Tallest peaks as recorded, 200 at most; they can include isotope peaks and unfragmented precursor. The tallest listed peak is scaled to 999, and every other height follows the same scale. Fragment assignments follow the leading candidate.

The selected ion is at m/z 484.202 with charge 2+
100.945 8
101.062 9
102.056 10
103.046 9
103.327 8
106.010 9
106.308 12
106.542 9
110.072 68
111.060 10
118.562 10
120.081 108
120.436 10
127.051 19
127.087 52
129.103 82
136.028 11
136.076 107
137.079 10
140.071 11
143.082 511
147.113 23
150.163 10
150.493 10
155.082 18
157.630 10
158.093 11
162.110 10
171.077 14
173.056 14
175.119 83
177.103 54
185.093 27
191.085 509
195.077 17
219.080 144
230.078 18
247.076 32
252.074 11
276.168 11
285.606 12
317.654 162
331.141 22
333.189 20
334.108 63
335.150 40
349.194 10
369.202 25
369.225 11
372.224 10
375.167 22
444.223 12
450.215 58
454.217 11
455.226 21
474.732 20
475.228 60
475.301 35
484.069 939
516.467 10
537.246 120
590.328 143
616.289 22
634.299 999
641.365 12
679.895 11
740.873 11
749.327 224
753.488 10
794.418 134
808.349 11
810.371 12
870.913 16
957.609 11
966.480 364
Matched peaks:
m/z 158.093: y1-17
m/z 175.119: y1
m/z 185.093: int. PS
m/z 191.085: a2
m/z 219.080: b2
m/z 247.076: int. MD
m/z 276.168: y2
m/z 317.654: y5^2
m/z 334.108: b3
m/z 375.167: y6^2
m/z 450.215: y3
m/z 537.246: y4
m/z 616.289: y5-18
m/z 634.299: y5
m/z 749.327: y6
First choice: SMDPSC[+71.0371]TR 90%
Modified residues: propionamide on C6 | Formula: C36H62N12O15S2 | Theoretical neutral mass: 966.3899 Da | Backbone bonds with an ion: 6 of 7 | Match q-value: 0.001 | Protein: Myeloid-associated differentiation marker (Myadm, O35682) | Position in protein: 268-275 | Species: Mus musculus | Precursor neutral mass: 966.389 Da | Residues whose order the peaks leave open: S1-M2

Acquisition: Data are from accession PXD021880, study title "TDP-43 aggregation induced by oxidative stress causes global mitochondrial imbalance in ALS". Organism of origin: Mus musculus. enzyme=trypsin. These spectra were measured on Q Exactive HF. Processing: isotope clusters collapsed and converted to charge 1; other peaks left as measured.